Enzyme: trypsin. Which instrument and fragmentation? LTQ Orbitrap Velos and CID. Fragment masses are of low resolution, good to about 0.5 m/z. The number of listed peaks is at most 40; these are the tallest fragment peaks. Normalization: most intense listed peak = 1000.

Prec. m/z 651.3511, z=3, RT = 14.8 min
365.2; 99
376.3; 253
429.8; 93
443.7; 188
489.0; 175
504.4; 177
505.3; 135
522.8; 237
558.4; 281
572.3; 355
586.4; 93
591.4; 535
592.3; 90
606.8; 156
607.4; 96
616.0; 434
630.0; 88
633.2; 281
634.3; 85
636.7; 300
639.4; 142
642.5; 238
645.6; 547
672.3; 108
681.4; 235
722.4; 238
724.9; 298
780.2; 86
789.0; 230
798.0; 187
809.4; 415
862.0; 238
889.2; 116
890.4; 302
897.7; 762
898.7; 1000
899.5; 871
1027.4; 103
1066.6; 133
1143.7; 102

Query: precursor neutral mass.
Mass (neutral) 1951.031 Da, computed as (m/z − 1.00728) × 3.

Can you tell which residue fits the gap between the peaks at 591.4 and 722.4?
The gap is 131.0, which matches methionine (M), residue mass 131.0.

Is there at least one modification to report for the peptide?
Yes, modified as follows: a TMT 6/10/11-plex tag on the N-terminus and a TMT 6/10/11-plex tag on K13.

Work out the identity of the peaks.
y1 at 376.3 | y2 at 504.4 | y3 at 591.4 | y4 at 722.4 | y5 at 809.4 | y8 at 1066.6 | b5++ at 443.7 | b7++ at 522.8 | b8 at 1143.7 | b8++ at 572.3 | b9++ at 616.0 | b10++ at 681.4 | b11++ at 724.9 | b12++ at 789.0 | b7-NH3 at 1027.4 | b9-H2O++ at 606.8 | b10-H2O++ at 672.3 | precursor-H2O+++ at 645.6 | y3 iso1 at 592.3

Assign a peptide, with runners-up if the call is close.
1. (tmt)-NQREETGVSMSQK(tmt) (confidence 99%)